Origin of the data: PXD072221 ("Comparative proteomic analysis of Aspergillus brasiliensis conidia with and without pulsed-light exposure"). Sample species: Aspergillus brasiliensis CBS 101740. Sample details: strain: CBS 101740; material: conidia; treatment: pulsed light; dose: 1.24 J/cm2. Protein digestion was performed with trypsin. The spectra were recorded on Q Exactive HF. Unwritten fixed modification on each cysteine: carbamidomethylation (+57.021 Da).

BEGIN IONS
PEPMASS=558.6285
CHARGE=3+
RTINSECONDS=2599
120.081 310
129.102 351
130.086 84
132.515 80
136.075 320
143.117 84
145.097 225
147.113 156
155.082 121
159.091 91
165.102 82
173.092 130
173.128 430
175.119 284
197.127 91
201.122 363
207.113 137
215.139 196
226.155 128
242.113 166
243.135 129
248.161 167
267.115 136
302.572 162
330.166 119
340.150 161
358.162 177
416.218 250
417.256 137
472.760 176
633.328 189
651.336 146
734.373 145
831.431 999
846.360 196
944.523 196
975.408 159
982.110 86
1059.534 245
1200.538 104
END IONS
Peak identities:
a2	145.10
b2-H2O	155.08
b2	173.09
internal SI-CO	173.13
y1	175.12
internal SI	201.12
internal IE-CO	215.14
b3-H2O	242.11
internal IE	243.14
internal SIE	330.17
internal ELD-H2O	340.15
internal ELD	358.16
y7 2+	416.22
y3	417.26
y8 2+	472.76
y5	633.33
y11 2+	651.34
y6	734.37
y7	831.43
y8	944.52
y9	1059.53
Call: ATSIELDLPTTDNKR [secure, 99%]
Modifications: none | Formula: C70H120N20O27 | Monoisotopic mass: 1672.8632 Da | Precursor mass error: +0.3 ppm | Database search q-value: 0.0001 | Protein's organism: Aspergillus brasiliensis | Observed mass: 1672.864 Da | Residues whose order the peaks leave open: A1-T2, S3-I4, E5-L6, T11-D12, N13-K14